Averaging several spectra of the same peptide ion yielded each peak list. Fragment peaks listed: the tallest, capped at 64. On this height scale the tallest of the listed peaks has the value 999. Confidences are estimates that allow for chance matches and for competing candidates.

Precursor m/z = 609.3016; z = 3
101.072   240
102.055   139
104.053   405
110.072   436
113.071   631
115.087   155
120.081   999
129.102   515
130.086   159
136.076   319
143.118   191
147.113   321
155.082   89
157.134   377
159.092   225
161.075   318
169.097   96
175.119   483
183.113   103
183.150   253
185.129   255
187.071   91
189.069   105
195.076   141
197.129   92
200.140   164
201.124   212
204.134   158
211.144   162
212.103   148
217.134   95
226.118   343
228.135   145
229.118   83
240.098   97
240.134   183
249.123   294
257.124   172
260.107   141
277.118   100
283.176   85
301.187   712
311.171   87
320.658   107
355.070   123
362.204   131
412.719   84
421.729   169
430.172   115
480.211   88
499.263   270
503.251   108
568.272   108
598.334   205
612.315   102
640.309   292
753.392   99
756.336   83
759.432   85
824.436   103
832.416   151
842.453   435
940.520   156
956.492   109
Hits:
- NPEGVAMGIN[Deamidated]PFVHGSAK (high)
Modifications: deamidation on N10; Bond coverage: 8 of 17; Source protein: Sulfate adenylyltransferase subunit 2 (cysD, P21156); Taxon: Escherichia coli; Residues whose order the peaks leave open: N1-P2, E3-A6, M7-G8, I9-N10, P11-F12, G15-A17
Fragment matches:
120.081 Imm-F
129.102 y_1-18
110.072 Imm-H
842.453 y_8
104.053 Imm-M
147.113 y_1
499.263 y_5
201.124 y_2-17
598.334 y_6
421.729 y_8^2
200.140 y_2-18
130.086 y_1-17
212.103 b_2
228.135 int GVA
195.076 b_2-17
260.107 int AMG
102.055 Imm-E
362.204 y_4
568.272 b_6
824.436 y_8-18
480.211 b_5-17
756.336 b_8

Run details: Origin (species): Escherichia coli. MS2 fragmentation method: HCD.